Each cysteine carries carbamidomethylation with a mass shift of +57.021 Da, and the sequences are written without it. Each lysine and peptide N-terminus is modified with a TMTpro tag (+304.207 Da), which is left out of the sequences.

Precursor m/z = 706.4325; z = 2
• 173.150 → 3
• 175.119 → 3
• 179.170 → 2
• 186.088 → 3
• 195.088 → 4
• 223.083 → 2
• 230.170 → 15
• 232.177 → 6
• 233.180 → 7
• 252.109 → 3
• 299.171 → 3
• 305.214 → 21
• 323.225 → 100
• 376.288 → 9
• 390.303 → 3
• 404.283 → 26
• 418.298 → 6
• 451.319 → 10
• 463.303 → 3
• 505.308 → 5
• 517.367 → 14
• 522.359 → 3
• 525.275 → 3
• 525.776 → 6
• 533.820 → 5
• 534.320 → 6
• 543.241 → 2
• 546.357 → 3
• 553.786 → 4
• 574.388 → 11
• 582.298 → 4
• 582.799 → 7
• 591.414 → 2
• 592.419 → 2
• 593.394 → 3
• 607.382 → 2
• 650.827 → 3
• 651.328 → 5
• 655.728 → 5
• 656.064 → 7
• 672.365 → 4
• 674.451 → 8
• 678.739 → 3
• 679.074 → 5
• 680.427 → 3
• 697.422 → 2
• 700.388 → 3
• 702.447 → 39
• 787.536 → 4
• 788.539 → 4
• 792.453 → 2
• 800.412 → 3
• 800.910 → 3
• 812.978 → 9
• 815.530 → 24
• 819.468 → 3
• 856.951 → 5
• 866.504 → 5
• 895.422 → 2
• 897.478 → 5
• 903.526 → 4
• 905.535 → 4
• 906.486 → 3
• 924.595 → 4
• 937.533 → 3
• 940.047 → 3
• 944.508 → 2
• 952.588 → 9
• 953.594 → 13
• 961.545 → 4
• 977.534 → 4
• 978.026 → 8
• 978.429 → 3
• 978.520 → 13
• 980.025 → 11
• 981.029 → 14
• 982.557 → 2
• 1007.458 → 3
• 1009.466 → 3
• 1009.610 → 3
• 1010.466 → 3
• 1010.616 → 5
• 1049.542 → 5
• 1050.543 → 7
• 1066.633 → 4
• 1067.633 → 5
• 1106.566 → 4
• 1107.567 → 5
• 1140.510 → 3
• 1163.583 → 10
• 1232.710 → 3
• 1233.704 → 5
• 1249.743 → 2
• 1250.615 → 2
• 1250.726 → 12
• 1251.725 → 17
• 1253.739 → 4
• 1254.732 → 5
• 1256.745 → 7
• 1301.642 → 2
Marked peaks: 451.319 -> y1, 522.359 -> y2, 593.394 -> y3, 680.427 -> y4, 866.504 -> y5, 418.298 -> b1, 546.357 -> b2, 819.468 -> b4, 961.545 -> b6, 977.534 -> y6-NH3, 944.508 -> b6-NH3, 390.303 -> a1, 697.422 -> parent-H2O^2, 305.214 -> tag ion
Plausible peptides:
- LQWSAAK (0.90)
Protein match: Protein unc-80 homolog (Unc80, Q8BLN6)
Residues: 1270-1276
Protein's organism: Mus musculus
Residues the ladder does not order: none

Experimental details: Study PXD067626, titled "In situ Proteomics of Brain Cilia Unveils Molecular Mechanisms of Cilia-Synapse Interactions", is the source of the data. The sample analysed here came from Mus musculus. Conditions of this sample: extract: streptavidin-enriched biotinylated proteins; fraction: fraction 10. The proteins had been digested by trypsin. Fragmentation | HCD.